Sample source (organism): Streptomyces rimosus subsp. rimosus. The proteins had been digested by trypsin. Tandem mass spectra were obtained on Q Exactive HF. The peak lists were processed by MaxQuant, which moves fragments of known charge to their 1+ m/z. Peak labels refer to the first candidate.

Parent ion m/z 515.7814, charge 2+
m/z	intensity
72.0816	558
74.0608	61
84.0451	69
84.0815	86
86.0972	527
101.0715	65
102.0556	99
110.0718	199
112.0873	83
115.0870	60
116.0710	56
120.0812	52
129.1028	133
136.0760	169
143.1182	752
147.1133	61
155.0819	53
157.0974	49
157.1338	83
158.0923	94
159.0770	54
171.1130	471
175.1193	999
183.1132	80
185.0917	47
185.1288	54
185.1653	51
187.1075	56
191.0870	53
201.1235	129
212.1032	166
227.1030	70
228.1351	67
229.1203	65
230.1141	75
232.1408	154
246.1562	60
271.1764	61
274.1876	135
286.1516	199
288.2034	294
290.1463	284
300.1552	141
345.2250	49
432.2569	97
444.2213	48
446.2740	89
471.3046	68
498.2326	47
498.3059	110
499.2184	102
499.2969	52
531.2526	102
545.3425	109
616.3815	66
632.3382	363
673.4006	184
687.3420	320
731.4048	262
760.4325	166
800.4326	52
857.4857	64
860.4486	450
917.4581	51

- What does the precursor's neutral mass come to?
  The calculation (m/z − 1.00728) × 2 returns 1029.548 Da.

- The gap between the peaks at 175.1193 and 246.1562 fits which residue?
  The peaks are 71.0369 apart, matching alanine (A) with residue mass 71.0371.

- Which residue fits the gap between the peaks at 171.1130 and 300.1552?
  Subtraction gives 129.0422, which matches the residue mass of glutamate (E) (129.0426).

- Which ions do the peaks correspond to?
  {"V immonium": 72.0816, "T immonium": 74.0608, "E-H2O immonium": 84.0451, "E immonium": 102.0556, "R-NH3 immonium": 112.0873, "a(2)": 143.1182, "y(1)-NH3": 158.0923, "b(2)": 171.1130, "y(1)": 175.1193, "internal TV-H2O": 183.1132, "internal TV": 201.1235, "internal VE": 229.1203, "y(2)": 246.1562, "b(3)": 300.1552, "y(3)": 345.2250, "y(4)": 446.2740, "y(5)-H2O": 499.2969, "y(6)": 632.3382, "y(7)": 731.4048, "y(8)": 860.4486}

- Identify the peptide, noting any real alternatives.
  1. AVEVDATVAR, probability 99%

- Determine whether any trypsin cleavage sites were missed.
  None present.

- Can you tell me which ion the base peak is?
  The peak at m/z 175.1193 is the ion y(1), which here means the last residue (R), charge 1+.

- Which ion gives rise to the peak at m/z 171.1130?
  The ion observed at m/z 171.1130 is b(2). It represents the first 2 residues (AV), charge 1+.

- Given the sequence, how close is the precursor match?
  Error in ppm: +2.7 (calculated m/z 515.7800).